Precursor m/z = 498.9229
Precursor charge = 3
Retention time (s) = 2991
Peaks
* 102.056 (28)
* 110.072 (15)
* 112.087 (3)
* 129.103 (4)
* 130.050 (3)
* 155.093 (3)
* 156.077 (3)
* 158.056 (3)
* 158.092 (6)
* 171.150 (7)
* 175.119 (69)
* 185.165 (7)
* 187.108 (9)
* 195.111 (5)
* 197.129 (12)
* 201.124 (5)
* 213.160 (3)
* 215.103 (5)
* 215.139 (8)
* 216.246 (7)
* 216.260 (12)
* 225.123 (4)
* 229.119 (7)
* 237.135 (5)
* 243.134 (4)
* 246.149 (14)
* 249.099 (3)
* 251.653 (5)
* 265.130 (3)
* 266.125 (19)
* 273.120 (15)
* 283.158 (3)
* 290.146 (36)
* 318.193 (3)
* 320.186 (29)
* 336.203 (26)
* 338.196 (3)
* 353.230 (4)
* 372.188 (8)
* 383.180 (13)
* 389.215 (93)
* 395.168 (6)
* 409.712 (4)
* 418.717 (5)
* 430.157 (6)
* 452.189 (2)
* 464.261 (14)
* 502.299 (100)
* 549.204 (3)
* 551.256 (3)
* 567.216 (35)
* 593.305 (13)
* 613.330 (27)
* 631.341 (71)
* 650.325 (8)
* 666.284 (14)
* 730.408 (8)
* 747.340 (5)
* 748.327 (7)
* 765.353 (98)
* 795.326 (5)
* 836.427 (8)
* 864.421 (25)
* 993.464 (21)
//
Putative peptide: VVHQEGDVEIVDR, high, 99%
Molecular formula: C63H103N19O23 | Explained intensity: 83%
Ion assignments: 175.119 -> y1, 290.146 -> y2, 389.215 -> y3, 195.111 -> y3^2, 502.299 -> y4, 251.653 -> y4^2, 631.341 -> y5, 730.408 -> y6, 336.203 -> b3, 464.261 -> b4, 593.305 -> b5, 650.325 -> b6, 765.353 -> b7, 383.180 -> b7^2, 864.421 -> b8, 993.464 -> b9, 158.092 -> y1-NH3, 273.120 -> y2-NH3, 372.188 -> y3-NH3, 613.330 -> y5-H2O, 318.193 -> b3-H2O, 747.340 -> b7-H2O, 748.327 -> b7-NH3, 171.150 -> a2, 836.427 -> a8, 185.165 -> internal IV-CO, 187.108 -> internal DV-CO, 201.124 -> internal VE-CO, 213.160 -> internal IV, 215.103 -> internal DV, 215.139 -> internal EI-CO, 225.123 -> internal EI-H2O, 229.119 -> internal VE, 237.135 -> internal VH, 243.134 -> internal EI, 266.125 -> internal HQ, 395.168 -> internal HQE, 430.157 -> internal QEGD, 452.189 -> internal HQEG, 102.056 -> imm E, 110.072 -> imm H, 112.087 -> imm R-NH3

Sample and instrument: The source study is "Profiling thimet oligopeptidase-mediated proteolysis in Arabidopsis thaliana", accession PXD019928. Derived from Arabidopsis thaliana. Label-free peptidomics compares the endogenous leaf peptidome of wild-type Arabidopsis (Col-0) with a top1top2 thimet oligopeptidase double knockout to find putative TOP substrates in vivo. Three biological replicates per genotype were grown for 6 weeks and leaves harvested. Enzyme: trypsin. Recorded on Q Exactive HF-X.